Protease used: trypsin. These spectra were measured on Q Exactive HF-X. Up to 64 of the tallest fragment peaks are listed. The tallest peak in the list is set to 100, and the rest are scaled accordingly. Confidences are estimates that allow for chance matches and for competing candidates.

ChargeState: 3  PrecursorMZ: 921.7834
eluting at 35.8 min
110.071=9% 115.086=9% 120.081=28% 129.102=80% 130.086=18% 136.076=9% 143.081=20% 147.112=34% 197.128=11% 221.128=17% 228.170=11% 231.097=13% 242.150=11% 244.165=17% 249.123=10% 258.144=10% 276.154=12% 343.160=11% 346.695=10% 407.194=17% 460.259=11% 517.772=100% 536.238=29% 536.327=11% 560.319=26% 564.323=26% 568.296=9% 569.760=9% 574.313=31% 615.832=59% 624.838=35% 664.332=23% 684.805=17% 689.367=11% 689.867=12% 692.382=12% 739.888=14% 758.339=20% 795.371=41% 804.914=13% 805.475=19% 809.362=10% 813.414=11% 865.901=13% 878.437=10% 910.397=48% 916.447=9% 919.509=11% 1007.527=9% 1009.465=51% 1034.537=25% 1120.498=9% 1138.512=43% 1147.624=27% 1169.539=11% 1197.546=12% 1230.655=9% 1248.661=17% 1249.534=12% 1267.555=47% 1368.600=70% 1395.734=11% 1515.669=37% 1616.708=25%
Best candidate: AAVKGHGAINDLTFTEEVDMKEMEK (0.99)
Modifications: none
Matched intensity: 91%
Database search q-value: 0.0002
Measured neutral mass: 2762.328 Da
Order taken from the database: G5-H6, G7-A8
Peak assignments:
110.071=9% [Imm-H] 115.086=9% [a(2)+] 120.081=28% [Imm-F] 129.102=80% [y(1)-H2O+] 130.086=18% [y(1)-NH3+] 136.076=9% [n/a] 143.081=20% [b(2)+] 147.112=34% [y(1)+] 197.128=11% [n/a] 221.128=17% [int TF-CO] 228.170=11% [int VK] 231.097=13% [int TE] 242.150=11% [b(3)+] 244.165=17% [n/a] 249.123=10% [int TF] 258.144=10% [y(2)-H2O+] 276.154=12% [y(2)+] 343.160=11% [int IND] 346.695=10% [b(8)++] 407.194=17% [y(3)+] 460.259=11% [b(10)++] 517.772=100% [b(11)++] 536.238=29% [y(4)+] 536.327=11% [a(6)+] 560.319=26% [n/a] 564.323=26% [b(6)+] 568.296=9% [n/a] 569.760=9% [y(9)++] 574.313=31% [b(12)++] 615.832=59% [b(13)-H2O++] 624.838=35% [b(13)++] 664.332=23% [y(5)+] 684.805=17% [y(11)++] 689.367=11% [b(14)-H2O++] 689.867=12% [b(14)-NH3++] 692.382=12% [b(8)+] 739.888=14% [b(15)-H2O++] 758.339=20% [y(12)++] 795.371=41% [y(6)+] 804.914=13% [b(16)-NH3++] 805.475=19% [b(9)+] 809.362=10% [n/a] 813.414=11% [b(16)++] 865.901=13% [n/a] 878.437=10% [n/a] 910.397=48% [y(7)+] 916.447=9% [n/a] 919.509=11% [b(10)+] 1007.527=9% [n/a] 1009.465=51% [y(8)+] 1034.537=25% [b(11)+] 1120.498=9% [y(9)-H2O+] 1138.512=43% [y(9)+] 1147.624=27% [b(12)+] 1169.539=11% [n/a] 1197.546=12% [y(21)++] 1230.655=9% [b(13)-H2O+] 1248.661=17% [b(13)+] 1249.534=12% [y(10)-H2O+] 1267.555=47% [y(10)+] 1368.600=70% [y(11)+] 1395.734=11% [b(14)+] 1515.669=37% [y(12)+] 1616.708=25% [y(13)+]